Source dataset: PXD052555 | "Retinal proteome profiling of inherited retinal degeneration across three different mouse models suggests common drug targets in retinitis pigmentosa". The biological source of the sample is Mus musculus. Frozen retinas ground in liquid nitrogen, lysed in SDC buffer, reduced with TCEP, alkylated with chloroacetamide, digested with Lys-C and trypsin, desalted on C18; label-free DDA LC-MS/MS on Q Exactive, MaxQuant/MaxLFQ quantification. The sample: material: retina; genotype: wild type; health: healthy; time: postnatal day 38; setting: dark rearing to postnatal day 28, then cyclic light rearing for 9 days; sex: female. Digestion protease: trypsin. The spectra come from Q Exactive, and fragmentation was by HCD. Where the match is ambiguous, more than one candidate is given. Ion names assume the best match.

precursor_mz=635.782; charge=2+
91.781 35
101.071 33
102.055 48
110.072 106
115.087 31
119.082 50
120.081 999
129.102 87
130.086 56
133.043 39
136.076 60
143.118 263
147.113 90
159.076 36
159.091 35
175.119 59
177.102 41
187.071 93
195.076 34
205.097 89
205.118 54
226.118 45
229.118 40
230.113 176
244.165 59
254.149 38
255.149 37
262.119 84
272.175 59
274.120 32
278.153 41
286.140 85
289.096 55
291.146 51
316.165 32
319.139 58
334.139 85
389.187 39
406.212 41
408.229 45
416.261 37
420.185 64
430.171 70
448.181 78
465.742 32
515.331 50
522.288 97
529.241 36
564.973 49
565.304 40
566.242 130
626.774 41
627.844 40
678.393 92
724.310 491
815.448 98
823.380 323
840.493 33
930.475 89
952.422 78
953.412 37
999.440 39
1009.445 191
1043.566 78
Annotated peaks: {"y1 +K": 147.113, "y2 +M": 278.153, "y3 +Q": 406.212, "y4 +C[+57.0215]": 566.242, "y6 +SA": 724.310, "y7 +V": 823.380, "y8 +E": 952.422, "y9 +G": 1009.445, "b3 +GGF": 262.119, "b4 +G": 319.139, "b5 +E": 448.181, "y1-H2O": 129.102, "y1-NH3": 130.086, "y3-NH3": 389.187, "b5-H2O": 430.171, "b6-H2O": 529.241, "a4": 291.146, "a5": 420.185, "precursor-H2O++": 626.774, "internal SA": 159.076, "internal GF-CO": 177.102, "internal GE": 187.071, "internal GF": 205.097, "internal EV": 229.118, "internal GEV": 286.140, "internal C[+57.0215]Q": 289.096, "internal FGE": 334.139, "imm. Q": 101.071, "imm. E": 102.055, "imm. F": 120.081, "imm. C(cam)": 133.043}
Putative peptide: GGFGEVSAC[+57.0215]QMK - secure, 99%
PTMs: carbamidomethylation on C9; Elemental formula: C52H83N15O18S2; Monoisotopic mass: 1269.5482 Da; Share of listed intensity explained: 64%; Protein: Rhodopsin kinase GRK1 (Grk1, Q9WVL4); Precursor neutral mass: 1269.549 Da; Order taken from the database: G1-F3, S7-A8